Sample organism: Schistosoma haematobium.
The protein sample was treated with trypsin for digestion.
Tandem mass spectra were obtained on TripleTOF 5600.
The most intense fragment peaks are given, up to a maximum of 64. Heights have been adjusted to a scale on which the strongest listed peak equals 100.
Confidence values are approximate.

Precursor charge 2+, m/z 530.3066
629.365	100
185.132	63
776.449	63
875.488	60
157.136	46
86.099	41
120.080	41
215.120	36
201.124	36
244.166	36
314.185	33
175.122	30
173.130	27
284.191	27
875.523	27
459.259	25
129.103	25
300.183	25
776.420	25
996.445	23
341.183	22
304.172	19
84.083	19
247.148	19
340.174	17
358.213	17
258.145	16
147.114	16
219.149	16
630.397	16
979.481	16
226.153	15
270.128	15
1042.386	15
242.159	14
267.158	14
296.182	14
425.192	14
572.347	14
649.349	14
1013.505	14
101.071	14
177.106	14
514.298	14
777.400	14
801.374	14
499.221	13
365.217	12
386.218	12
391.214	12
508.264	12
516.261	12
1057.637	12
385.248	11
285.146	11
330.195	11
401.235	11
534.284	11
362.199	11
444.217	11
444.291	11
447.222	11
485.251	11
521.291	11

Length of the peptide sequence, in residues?
The peptide is 10 residues long.

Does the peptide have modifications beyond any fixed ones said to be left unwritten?
Nope.

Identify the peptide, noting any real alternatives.
AIVFGITNPK, probability 90%

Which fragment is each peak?
y1 at 147.114, y2 at 244.166, y3 at 358.213, y4 at 459.259, y5 at 572.347, y6 at 629.365, y7 at 776.420, y8 at 875.488, b2 at 185.132, b3 at 284.191, y1-H2O at 129.103, y3-NH3 at 341.183, a2 at 157.136, imm. L/I at 86.099, imm. F at 120.080

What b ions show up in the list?
b2 and b3.

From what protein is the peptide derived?
Ig-like domain-containing protein (MS3_00009067, A0A095BVQ5), residues 786 to 795.